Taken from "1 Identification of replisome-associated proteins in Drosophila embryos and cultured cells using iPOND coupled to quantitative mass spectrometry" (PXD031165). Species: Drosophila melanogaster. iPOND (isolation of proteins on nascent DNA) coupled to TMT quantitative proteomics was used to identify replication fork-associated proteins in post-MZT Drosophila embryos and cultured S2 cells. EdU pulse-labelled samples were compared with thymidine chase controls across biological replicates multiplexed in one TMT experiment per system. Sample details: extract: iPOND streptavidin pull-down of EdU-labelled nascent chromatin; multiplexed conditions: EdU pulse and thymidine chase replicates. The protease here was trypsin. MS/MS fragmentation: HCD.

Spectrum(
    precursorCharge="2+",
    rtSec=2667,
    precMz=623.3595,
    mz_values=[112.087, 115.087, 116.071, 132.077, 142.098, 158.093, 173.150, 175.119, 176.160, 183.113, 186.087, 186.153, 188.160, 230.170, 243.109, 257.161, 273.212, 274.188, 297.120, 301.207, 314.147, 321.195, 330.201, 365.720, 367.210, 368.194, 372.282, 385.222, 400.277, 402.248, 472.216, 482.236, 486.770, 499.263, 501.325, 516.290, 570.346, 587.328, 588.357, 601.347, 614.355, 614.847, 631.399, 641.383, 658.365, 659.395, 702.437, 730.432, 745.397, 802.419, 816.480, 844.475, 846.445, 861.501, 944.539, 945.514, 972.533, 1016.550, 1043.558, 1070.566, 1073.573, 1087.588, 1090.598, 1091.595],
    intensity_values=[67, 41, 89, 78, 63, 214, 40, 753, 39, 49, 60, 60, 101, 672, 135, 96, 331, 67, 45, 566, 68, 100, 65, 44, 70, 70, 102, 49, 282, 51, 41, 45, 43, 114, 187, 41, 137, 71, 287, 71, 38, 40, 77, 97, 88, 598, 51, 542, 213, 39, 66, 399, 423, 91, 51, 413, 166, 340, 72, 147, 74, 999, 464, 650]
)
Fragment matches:
175.119,y1
274.188,y2
402.248,y3
516.290,y4
587.328,y5
658.365,y6
745.397,y7
846.445,y8
945.514,y9
301.207,b1
400.277,b2
501.325,b3
588.357,b4
659.395,b5
730.432,b6
844.475,b7
972.533,b8
158.093,y1-NH3
257.161,y2-NH3
385.222,y3-NH3
499.263,y4-NH3
570.346,b4-H2O
641.383,b5-H2O
273.212,a1
372.282,a2
631.399,a5
702.437,a6
816.480,a7
944.539,a8
614.355,parent-H2O++
614.847,parent-NH3++
186.087,internal AN
243.109,internal NQ
314.147,internal ANQ
112.087,R-NH3 immonium
230.170,intact tag
Likeliest peptide: (+229.16)-AVTSAANQVR (confident, 99%)
Molecular formula: C49[13C]4H93N16[15N]O17
Monoisotopic mass: 1244.7040 Da
Precursor mass error: +0.4 ppm
Explained intensity: 65%
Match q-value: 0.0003
Neutral mass: 1244.704 Da
Specificity: one end was not made by the enzyme